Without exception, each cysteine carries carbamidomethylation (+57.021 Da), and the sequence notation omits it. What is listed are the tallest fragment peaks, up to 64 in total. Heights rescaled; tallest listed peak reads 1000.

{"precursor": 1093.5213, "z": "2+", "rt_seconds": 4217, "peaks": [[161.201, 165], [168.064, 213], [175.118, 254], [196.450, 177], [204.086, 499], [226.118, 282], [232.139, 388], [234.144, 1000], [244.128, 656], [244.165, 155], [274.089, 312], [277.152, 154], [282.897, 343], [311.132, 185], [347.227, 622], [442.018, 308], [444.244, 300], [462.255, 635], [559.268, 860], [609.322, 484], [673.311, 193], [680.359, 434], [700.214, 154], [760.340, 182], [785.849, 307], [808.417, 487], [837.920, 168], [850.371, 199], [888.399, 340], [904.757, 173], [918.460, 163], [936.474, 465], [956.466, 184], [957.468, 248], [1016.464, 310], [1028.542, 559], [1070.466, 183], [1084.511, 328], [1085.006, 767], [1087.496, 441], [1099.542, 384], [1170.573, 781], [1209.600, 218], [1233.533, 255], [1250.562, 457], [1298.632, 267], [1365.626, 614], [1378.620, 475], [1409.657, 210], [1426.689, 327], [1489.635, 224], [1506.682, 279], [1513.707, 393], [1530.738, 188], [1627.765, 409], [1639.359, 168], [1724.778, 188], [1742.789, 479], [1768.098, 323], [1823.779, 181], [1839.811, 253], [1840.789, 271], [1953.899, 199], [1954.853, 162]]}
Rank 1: KDTVDNSQQAYQQAFDISK (confident, 99%)
Calculated mass: 2185.0287 Da; Explained intensity: 63%; Backbone bonds with an ion: 15 of 18; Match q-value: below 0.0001; Protein's organism: Sparus aurata; Observed mass: 2185.028 Da; Stretches of unproven order: K1-D2, T3-V4, S18-K19
Fragment assignments: 226.118 is b2-H2O | 234.144 is y2 | 244.128 is b2 | 347.227 is y3 | 444.244 is b4 | 462.255 is y4 | 559.268 is b5 | 609.322 is y5 | 673.311 is b6 | 680.359 is y6 | 760.340 is b7 | 808.417 is y7 | 888.399 is b8 | 918.460 is y8-H2O | 936.474 is y8 | 1016.464 is b9 | 1070.466 is b10-NH3 | 1084.511 is precursor-H2O^2 | 1085.006 is precursor-NH3^2 | 1087.496 is b10 | 1099.542 is y9 | 1170.573 is y10 | 1233.533 is b11-NH3 | 1250.562 is b11 | 1298.632 is y11 | 1378.620 is b12 | 1409.657 is y12-NH3 | 1426.689 is y12 | 1506.682 is b13 | 1627.765 is y14 | 1724.778 is b15 | 1742.789 is y15 | 1839.811 is b16

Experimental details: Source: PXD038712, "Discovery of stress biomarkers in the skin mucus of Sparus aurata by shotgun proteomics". Species: Sparus aurata. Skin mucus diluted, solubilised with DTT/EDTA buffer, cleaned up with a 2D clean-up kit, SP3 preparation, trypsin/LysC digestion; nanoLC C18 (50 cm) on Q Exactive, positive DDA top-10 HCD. Experimental condition: material: skin mucus; treatment: hypoxia. Digestion protease: trypsin. The measurements were made on Q Exactive.